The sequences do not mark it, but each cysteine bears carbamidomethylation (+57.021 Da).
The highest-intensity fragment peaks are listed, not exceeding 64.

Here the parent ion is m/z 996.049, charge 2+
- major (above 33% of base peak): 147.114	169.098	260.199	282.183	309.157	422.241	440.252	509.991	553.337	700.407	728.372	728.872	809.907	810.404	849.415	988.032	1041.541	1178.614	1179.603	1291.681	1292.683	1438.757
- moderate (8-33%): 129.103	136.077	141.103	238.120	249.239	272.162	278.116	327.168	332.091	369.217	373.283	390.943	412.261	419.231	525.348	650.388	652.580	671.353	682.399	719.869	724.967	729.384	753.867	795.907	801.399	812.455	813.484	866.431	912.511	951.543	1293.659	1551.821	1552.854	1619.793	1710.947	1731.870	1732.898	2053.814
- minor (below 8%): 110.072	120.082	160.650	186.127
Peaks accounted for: 147.114: y1 +K; 260.199: y2 +L; 373.283: y3 +I; 650.388: y5 +NY; 1041.541: y8 +NNY; 1291.681: y10 +LH; 1438.757: y11 +F; 719.869: y11^2; 1551.821: y12 +I; 169.098: b2 +PA; 282.183: b3 +L; 369.217: b4 +S; 440.252: b5 +A; 553.337: b6 +I; 700.407: b7 +F; 813.484: b8 +L; 1178.614: b11 +HNN; 671.353: b12^2 +Y; 728.372: b13^2 +N; 809.907: b14^2 +Y; 1731.870: b15 +I; 129.103: y1-18; 422.241: b5-18; 682.399: b7-18; 801.399: b14-17^2; 141.103: a2; 272.162: internal ALS; 278.116: internal NY; 419.231: internal SAIF; 110.072: Imm-H; 120.082: Imm-F; 136.077: Imm-Y; 810.404: b14^2 13C; 1292.683: y10 13C
Ranking:
#1 PALSAIFLHNNYNYILK (very strong, 99%)
Monoisotopic mass: 1990.0676 Da; Share of listed intensity explained: 65%; Bonds covered: 14 of 16; Protein: Exocyst complex component 7 (EXOC7, Q9UPT5); Location: 570-586; Residues whose order the peaks leave open: P1-A2

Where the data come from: Biological source: Homo sapiens. Precursors were fragmented using HCD.